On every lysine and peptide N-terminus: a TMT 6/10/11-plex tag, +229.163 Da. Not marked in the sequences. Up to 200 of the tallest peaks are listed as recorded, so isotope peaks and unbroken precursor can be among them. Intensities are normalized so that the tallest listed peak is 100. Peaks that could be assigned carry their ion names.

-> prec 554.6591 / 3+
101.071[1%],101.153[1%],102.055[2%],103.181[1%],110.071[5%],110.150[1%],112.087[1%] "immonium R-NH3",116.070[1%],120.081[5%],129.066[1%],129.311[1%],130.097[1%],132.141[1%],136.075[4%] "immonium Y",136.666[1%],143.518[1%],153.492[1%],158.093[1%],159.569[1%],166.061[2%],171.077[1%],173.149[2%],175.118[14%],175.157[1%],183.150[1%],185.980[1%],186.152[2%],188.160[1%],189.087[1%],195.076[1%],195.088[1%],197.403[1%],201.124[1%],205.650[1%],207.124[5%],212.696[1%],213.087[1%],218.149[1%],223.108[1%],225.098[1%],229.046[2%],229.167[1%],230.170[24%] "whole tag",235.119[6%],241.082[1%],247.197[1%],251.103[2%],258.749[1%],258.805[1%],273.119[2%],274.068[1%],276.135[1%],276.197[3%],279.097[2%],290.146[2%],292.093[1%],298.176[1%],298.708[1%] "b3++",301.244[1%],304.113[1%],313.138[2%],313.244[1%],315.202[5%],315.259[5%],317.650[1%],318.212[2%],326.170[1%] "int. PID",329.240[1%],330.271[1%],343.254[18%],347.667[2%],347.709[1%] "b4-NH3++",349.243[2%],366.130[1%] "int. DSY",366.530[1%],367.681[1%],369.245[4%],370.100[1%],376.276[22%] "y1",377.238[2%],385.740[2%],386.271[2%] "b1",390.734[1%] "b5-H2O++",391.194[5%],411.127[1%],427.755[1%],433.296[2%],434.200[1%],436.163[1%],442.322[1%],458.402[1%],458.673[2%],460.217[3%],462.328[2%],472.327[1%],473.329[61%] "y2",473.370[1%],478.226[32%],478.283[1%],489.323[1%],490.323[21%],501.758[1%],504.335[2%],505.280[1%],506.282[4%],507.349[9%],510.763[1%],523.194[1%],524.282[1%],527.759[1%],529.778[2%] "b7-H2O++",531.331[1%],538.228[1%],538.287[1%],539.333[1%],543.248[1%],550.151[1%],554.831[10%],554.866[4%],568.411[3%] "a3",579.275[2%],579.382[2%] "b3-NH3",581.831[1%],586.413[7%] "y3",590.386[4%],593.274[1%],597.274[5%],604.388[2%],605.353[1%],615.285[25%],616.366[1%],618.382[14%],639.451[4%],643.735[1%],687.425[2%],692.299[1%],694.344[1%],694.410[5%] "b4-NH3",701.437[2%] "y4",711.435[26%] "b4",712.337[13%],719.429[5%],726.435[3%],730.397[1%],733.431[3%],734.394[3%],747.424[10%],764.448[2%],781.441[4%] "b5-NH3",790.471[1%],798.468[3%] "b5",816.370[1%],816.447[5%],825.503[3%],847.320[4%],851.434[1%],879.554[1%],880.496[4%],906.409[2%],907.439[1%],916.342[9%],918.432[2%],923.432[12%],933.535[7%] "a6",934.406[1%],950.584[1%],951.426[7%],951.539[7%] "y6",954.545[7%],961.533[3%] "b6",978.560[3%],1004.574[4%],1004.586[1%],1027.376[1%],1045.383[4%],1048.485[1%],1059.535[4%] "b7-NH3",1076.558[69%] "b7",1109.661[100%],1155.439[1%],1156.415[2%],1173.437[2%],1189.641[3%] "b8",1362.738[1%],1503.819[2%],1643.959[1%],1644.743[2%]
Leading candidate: RPIDSYDIPK - almost certain, 99%
Mods: only the fixed ones
Calculated mass: 1660.9554 Da
Mass error: +0.0 ppm
Bond coverage: 8 of 9
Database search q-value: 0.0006
Protein's organism: Canis lupus
Observed mass: 1660.955 Da

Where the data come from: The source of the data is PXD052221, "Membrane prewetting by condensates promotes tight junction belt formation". Taxon: Canis lupus familiaris. Sample conditions: strain: MDCK-II. Proteolytic enzyme: trypsin. Instrument | Orbitrap Fusion Lumos.